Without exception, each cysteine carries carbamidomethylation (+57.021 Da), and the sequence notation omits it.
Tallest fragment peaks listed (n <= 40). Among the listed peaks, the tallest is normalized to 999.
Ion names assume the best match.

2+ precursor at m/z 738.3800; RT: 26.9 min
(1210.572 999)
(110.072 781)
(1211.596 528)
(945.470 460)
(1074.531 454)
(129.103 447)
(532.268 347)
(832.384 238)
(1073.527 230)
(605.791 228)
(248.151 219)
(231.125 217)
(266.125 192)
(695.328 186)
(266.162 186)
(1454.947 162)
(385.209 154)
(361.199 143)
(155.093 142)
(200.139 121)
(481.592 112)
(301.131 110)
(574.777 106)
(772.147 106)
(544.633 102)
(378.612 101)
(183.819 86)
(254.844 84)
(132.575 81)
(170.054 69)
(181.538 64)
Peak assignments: 532.27 (y4), 695.33 (y5), 832.38 (y6), 945.47 (y7), 1073.53 (y8), 605.79 (y9++), 266.16 (b2), 248.15 (b2-H2O), 385.21 (b3-H2O), 266.13 (internal HQ), 301.13 (internal HY), 110.07 (imm H)
ID: HKHQIHYHYGR
Confidence in the match: 90%
Other contenders: none in contention
Modifications: none
Elemental formula: C67H94N24O15
Bond coverage: 6 of 10
From protein: Interferon-induced protein with tetratricopeptide repeats 5 (IFIT5, Q13325)
Position in protein: 374-384
Taxon: Homo sapiens

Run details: Organism: Homo sapiens. The experiment used HCD for fragmentation.